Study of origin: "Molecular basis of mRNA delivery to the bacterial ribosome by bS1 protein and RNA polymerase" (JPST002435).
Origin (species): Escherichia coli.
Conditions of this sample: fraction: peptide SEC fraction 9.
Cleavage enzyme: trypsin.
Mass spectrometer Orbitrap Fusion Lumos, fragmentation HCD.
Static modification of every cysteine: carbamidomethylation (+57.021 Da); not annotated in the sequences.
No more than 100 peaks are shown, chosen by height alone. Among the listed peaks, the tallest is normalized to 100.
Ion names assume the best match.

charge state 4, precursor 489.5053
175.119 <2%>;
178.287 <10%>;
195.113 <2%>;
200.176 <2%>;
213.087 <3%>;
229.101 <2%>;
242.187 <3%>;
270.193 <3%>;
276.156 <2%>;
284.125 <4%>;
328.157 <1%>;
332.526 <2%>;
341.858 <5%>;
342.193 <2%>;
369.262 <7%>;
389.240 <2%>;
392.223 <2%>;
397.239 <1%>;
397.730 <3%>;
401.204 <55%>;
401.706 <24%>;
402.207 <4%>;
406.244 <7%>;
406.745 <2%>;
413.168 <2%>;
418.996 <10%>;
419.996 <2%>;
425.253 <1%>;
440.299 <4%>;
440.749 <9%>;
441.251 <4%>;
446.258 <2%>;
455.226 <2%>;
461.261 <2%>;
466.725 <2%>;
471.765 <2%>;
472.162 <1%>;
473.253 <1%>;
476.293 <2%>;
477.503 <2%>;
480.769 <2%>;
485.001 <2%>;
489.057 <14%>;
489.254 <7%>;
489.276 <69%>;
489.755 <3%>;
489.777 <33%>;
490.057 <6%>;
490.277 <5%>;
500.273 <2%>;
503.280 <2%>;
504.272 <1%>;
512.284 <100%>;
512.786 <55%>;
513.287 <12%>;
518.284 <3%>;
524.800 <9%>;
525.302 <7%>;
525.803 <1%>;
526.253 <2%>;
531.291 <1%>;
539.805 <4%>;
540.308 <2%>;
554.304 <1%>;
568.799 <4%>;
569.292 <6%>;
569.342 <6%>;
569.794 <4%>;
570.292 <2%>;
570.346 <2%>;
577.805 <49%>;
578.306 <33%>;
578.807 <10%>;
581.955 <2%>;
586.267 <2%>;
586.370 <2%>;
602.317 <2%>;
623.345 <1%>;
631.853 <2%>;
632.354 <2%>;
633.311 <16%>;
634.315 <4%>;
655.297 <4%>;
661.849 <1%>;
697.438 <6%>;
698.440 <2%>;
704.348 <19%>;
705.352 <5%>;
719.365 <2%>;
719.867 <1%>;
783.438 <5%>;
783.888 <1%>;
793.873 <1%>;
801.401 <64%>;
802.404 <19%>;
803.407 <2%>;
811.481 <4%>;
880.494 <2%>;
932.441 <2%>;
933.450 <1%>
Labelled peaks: 276.156 = y2, 389.240 = y3, 518.284 = y4, 633.311 = y5, 704.348 = y6, 801.401 = y7, 401.204 = y7(2+), 932.441 = y8, 466.725 = y8(2+), 793.873 = y14(2+), 270.193 = b2, 369.262 = b3, 440.299 = b4, 569.342 = b5, 697.438 = b6, 811.481 = b7, 406.244 = b7(2+), 512.284 = b9(2+), 341.858 = b9(3+), 577.805 = b10(2+), 661.849 = b12(2+), 719.365 = b13(2+), 783.888 = b14(2+), 500.273 = y4-18, 397.239 = b7-18(2+), 397.730 = b7-17(2+), 446.258 = b8-17(2+), 503.280 = b9-18(2+), 568.799 = b10-18(2+), 569.292 = b10-17(2+), 485.001 = parent-18(4+), 213.087 = internal PD, 229.101 = internal MP, 284.125 = internal PAD, 413.168 = internal PADE, 455.226 = internal KNPD, 526.253 = internal PADEL, 655.297 = internal PADELE, 342.193 = b9(3+) isotope, 401.706 = y7(2+) isotope, 402.207 = y7(2+) 2nd isotope, 406.745 = b7(2+) isotope, 512.786 = b9(2+) isotope, 513.287 = b9(2+) 2nd isotope, 569.794 = b10-17(2+) isotope, 570.292 = b10-17(2+) 2nd isotope, 570.346 = b5 isotope, 578.306 = b10(2+) isotope, 578.807 = b10(2+) 2nd isotope, 634.315 = y5 isotope, 698.440 = b6 isotope, 705.352 = y6 isotope, 719.867 = b13(2+) isotope, 802.404 = y7 isotope, 803.407 = y7 2nd isotope, 933.450 = y8 isotope
Peptide: RLVAEKNPDMPADELEK (99%)
Modifications: none
Chemical formula: C83H139N23O29S
Monoisotopic mass: 1953.9830 Da
Precursor mass error: +4.7 ppm
Intensity explained: 70%
Source protein: Arginine--tRNA ligase (argS, Q8XCH2)
Order not shown by the fragments: R1-L2, P8-D9, E16-K17